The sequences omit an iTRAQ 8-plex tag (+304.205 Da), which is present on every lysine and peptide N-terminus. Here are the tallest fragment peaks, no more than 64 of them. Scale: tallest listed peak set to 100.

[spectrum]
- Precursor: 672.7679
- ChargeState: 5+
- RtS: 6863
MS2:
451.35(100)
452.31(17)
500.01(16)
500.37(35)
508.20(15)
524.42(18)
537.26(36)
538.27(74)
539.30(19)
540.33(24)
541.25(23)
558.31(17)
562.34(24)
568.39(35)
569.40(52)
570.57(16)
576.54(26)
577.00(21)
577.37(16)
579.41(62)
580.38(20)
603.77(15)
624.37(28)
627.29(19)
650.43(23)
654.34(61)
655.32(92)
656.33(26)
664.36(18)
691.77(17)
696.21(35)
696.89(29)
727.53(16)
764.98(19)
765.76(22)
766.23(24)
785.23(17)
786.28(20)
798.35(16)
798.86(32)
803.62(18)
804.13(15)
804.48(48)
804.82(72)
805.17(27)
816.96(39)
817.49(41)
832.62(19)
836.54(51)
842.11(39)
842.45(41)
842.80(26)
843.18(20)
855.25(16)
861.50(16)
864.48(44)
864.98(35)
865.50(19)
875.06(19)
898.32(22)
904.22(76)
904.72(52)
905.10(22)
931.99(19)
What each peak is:
| m/z | ion |
|---|---|
| 451.35 | y1 |
| 579.41 | y2 |
| 836.54 | y5 |
| 864.48 | b10(2+) |
| 816.96 | y13(2+) |
| 624.37 | b3 |
| 562.34 | y2-NH3 |
| 650.43 | y3 |
| 580.38 | y2 M+1 |
| 931.99 | y15(2+) |
| 452.31 | y1 M+1 |
Best candidate: N(deam)GFIQSLKDDPSQSANVLGEAQK (strong, 90%)
Formula: C125[13C]21H239N38[15N]3O48; Precursor error: -3.1 ppm; Cleavages seen: 7 of 22; Protein: Immunoglobulin G-binding protein A (spa, P38507); Position in protein: 62-84; Species: Staphylococcus aureus; Precursor neutral mass: 3358.803 Da

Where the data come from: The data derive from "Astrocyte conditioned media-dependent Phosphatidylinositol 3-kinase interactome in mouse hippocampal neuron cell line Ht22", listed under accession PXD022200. Material from Mus musculus was analysed. The study asks which proteins bind neuronal PI3K in response to astrocyte-secreted signals. Proteolysis: trypsin. Acquired on Orbitrap Fusion with CID. MS2 resolution: low (0.5 m/z tolerance).